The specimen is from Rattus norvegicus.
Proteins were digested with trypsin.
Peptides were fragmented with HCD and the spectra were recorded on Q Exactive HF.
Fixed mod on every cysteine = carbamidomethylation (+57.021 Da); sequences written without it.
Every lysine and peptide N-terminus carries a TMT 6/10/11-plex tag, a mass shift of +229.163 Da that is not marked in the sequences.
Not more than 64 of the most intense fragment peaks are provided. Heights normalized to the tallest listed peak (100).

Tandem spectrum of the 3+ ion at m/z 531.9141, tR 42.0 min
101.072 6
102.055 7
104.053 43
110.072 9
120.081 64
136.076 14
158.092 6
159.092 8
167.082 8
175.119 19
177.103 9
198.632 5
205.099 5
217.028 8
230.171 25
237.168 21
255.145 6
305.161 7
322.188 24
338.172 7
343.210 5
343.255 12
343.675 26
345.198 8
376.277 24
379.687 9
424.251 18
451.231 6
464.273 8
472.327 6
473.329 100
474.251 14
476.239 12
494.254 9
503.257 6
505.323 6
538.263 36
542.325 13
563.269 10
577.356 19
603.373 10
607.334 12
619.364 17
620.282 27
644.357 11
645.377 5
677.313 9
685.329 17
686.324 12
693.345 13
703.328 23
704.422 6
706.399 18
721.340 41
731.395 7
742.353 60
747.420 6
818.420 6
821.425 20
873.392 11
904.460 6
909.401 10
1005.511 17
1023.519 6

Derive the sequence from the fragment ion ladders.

The precursor has m/z 531.9141 and charge 3+, which gives a neutral mass of 1592.720 Da.

With water plus a proton (19.018) as the starting point, the y ladder from the C-terminus reads:
y1 175.119: +156.101 = R
y2 322.188: +147.069 = F
y3 451.231: +129.043 = E
y4 538.263: +87.032 = S
y5 685.329: +147.066 = F
y6 742.353: +57.024 = G
y7 873.392: +131.039 = M
MH+ minus the last y ion: 720.34 = a stretch of undetermined residues

The b-ion series, read from the N-terminus, with a start of 1.007 (one proton):
b1 345.198: +344.191 = D with the terminal +229.16
b2 476.239: +131.041 = M
b3 563.269: +87.030 = S
b5 721.340: +158.071 = a gap that could be A + S, or G + T
b7 909.401: +188.061 = a gap that could be G + M, or S + T

Reading, N- to C-terminus: DMS(158.071 Da)MGFSEFR (unresolved stretches are given as masses).

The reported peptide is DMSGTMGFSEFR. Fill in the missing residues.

158.071 = GT (calculated 158.069)
Its calculated mass is 1592.717 Da, and the precursor gives 1592.720.

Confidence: 99%
Matched peaks: immonium E (102.055), immonium M (104.053), immonium F (120.081), y1-NH3 (158.092), y1 (175.119), internal GF-CO (177.103), internal GF (205.099), intact tag (230.171), y2-NH3 (305.161), y2 (322.188), b1 (345.198), y3 (451.231), b2 (476.239), y4 (538.263), b3 (563.269), y5 (685.329), a5 (693.345), b5-H2O (703.328), b5 (721.340), y6 (742.353), y7 (873.392), b7 (909.401)
Another precursor seems to contribute: SFLEDTTVPK/3 at m/z 532.31, with y1 (376.277), b2 (464.273), y2 (473.329), b3 (577.356), b4 (706.399), b5 (821.425), b7 (1023.519)